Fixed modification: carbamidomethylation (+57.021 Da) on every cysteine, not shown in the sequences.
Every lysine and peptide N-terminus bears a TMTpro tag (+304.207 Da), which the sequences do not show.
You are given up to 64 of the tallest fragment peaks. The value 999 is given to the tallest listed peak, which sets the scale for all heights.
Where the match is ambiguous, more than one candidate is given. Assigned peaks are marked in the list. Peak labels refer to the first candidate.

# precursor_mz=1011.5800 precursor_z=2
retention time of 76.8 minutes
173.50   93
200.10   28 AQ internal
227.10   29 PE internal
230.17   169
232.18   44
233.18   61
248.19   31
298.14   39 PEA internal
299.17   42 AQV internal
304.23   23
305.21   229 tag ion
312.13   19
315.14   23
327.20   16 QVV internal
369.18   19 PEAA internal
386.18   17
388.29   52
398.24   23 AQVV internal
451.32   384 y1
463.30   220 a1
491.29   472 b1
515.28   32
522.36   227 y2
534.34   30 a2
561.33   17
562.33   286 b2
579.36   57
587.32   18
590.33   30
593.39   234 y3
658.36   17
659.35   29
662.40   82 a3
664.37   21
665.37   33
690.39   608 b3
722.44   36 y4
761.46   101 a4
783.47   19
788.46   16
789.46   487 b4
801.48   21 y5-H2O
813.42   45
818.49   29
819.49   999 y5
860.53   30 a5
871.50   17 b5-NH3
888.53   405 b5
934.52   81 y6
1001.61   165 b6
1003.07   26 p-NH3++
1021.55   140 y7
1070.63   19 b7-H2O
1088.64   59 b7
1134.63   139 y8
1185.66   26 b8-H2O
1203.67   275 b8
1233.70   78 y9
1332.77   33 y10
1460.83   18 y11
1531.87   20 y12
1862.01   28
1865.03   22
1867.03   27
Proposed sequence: WAQVVLSDPEAAK
Estimated confidence: 99%
PTMs: only the fixed ones
Molecular formula: C80[13C]14H150N18[15N]4O26
Calculated mass: 2021.1443 Da
Protein: Glucosylceramidase (Gba1, B2RYC9)
Taxon: Rattus norvegicus
Measured neutral mass: 2021.145 Da
Residues the ladder does not order: none

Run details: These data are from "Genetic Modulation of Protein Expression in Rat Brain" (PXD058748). Species sampled: Rattus norvegicus. Sample details: material: whole brain. Digest: trypsin. Instrument = Orbitrap Fusion; fragmentation = HCD.